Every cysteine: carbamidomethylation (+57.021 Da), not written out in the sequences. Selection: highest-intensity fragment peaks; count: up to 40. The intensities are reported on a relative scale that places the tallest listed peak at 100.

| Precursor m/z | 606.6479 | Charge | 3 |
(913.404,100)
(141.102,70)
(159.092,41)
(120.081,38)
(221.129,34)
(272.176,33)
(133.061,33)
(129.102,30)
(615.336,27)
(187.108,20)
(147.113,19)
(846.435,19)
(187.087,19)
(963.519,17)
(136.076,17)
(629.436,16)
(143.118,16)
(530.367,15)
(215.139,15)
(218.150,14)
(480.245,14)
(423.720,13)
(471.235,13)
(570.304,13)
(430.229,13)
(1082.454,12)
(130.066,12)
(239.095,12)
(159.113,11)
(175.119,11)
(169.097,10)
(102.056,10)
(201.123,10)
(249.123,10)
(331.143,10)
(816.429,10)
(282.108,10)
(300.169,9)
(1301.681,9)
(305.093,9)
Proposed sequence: VSCGIEDAEDLVAALKK
Confidence in the match: very likely
Molecular formula: C77H132N20O28S | Calculated mass: 1816.9241 Da | Error: -1.2 ppm | Share of listed intensity explained: 16% | Protein's organism: Trypanosoma brucei | Residues whose order the peaks leave open: V1-S2, C3-L11, A13-K16
Explained peaks: 147.11 [y1], 530.37 [y5], 629.44 [y6], 187.11 [b2], 129.10 [y1-H2O], 169.10 [b2-H2O], 159.11 [a2], 102.06 [immonium E]

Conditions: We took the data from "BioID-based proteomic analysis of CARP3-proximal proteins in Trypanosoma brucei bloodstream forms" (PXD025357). The sample comes from Trypanosoma brucei. The sample: material: cells; time: bloodstream form. The sample was digested using trypsin. Analysis was carried out on Q Exactive. Note that fragments of known charge are reported as if singly charged.